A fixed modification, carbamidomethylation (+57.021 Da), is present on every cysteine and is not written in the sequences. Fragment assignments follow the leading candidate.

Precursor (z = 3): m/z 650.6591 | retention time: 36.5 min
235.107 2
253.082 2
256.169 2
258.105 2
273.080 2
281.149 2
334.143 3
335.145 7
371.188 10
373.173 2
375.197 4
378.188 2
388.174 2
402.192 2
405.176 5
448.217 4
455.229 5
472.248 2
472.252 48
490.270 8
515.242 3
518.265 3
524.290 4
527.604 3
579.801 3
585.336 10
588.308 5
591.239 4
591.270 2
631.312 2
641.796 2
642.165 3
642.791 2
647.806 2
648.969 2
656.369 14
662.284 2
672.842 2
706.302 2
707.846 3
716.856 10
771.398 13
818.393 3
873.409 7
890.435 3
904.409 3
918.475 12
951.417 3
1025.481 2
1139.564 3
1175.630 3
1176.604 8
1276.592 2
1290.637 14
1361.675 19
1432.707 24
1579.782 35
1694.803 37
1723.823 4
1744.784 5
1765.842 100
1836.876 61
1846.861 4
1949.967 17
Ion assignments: y3 375.20, y4 472.25, y5 585.34, y6 656.37, y7 771.40, y8 918.48, y10^2+ 588.31, y11 1290.64, y12 1361.68, y13 1432.71, y13^2+ 716.86, y14 1579.78, y15 1694.80, y16 1765.84, y17 1836.88, b3 256.17, b4 371.19, b5 518.27, b9 904.41, b12^2+ 647.81, y4-NH3 455.23, y10-NH3^2+ 579.80, y13-H2O^2+ 707.85, b12-H2O 1276.59, a5 490.27, precursor 1949.97, internal ADF 334.14, internal DEK 373.17, internal AADF 405.18
Possible peptides: {"LAADFAADEKFDALPAER": "99%"}
Chemical formula: C87H132N22O29
Precursor error: +1.2 ppm
Intensity explained: 81%
Bonds covered: 15 of 17
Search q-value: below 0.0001
Protein match: tRNA-2-methylthio-N(6)-dimethylallyladenosine synthase (miaB, A0A0H3C5U7)
Protein positions: 133-150
Order taken from the database: A16-R18

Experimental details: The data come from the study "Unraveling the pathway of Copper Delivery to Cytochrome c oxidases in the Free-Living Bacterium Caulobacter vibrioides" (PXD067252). This sample is of Caulobacter vibrioides NA1000 origin. Conditions of this sample: strain: NA1000; material: whole cells. Protein digestion was performed with trypsin. Mass spectrometer used: timsTOF Pro.